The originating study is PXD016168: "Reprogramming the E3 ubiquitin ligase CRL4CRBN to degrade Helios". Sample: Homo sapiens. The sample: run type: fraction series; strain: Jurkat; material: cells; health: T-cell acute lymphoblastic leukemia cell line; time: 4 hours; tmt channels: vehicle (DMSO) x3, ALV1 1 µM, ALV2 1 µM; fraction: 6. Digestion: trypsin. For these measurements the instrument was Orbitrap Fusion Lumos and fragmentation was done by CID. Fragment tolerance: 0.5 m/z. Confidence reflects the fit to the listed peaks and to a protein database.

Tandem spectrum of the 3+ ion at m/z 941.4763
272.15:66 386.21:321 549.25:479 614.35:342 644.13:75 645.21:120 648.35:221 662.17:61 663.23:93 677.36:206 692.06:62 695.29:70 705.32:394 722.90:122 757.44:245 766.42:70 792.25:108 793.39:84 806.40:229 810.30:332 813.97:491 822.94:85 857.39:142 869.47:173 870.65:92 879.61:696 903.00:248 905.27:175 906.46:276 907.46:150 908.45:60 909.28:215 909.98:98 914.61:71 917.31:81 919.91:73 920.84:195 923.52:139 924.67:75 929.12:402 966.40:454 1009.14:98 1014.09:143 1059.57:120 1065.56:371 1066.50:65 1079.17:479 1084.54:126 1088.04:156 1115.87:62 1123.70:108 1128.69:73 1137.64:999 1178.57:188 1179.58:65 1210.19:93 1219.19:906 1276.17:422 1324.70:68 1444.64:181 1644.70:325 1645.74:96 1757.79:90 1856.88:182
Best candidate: [TMT6plex]-QQQPSASQSC[Carbamidomethyl]ISILVC[Carbamidomethyl]TGVYNPR
Probability: 99%
Modified residues: a TMT 6/10/11-plex tag on the N-terminus, carbamidomethylation on C10 and carbamidomethylation on C16
Elemental formula: C116[13C]4H197N34[15N]O39S2
Calculated mass: 2821.4054 Da
Error: +0.6 ppm
Explained intensity: 74%
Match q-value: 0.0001
Observed mass: 2821.407 Da
Order taken from the database: Q1-Q3, P4-A6, S7-Q8, S9-I11
What each peak is:
272.15 66 y2
386.21 321 y3
549.25 479 y4
614.35 342 b3
644.13 75 ?
645.21 120 ?
648.35 221 y5
662.17 61 ?
663.23 93 ?
677.36 206 ?
692.06 62 ?
695.29 70 ?
705.32 394 y6
722.90 122 b11++
757.44 245 b12-H2O++
766.42 70 b12++
792.25 108 ?
793.39 84 ?
806.40 229 y7
810.30 332 ?
813.97 491 b13-H2O++
822.94 85 b13++
857.39 142 ?
869.47 173 b6
870.65 92 b6 13C
879.61 696 b14++
903.00 248 ?
905.27 175 ?
906.46 276 ?
907.46 150 ?
908.45 60 ?
909.28 215 ?
909.98 98 ?
914.61 71 ?
917.31 81 ?
919.91 73 b15-H2O++
920.84 195 ?
923.52 139 ?
924.67 75 ?
929.12 402 b15++
966.40 454 y8
1009.14 98 b16++
1014.09 143 ?
1059.57 120 b17++
1065.56 371 y9
1066.50 65 ?
1079.17 479 b18-H2O++
1084.54 126 b8
1088.04 156 b18++
1115.87 62 ?
1123.70 108 ?
1128.69 73 b19-H2O++
1137.64 999 b19++
1178.57 188 y10
1179.58 65 y10 13C
1210.19 93 b20-H2O++
1219.19 906 b20++
1276.17 422 b21++
1324.70 68 b22++
1444.64 181 b11
1644.70 325 b13
1645.74 96 b13 13C
1757.79 90 b14
1856.88 182 b15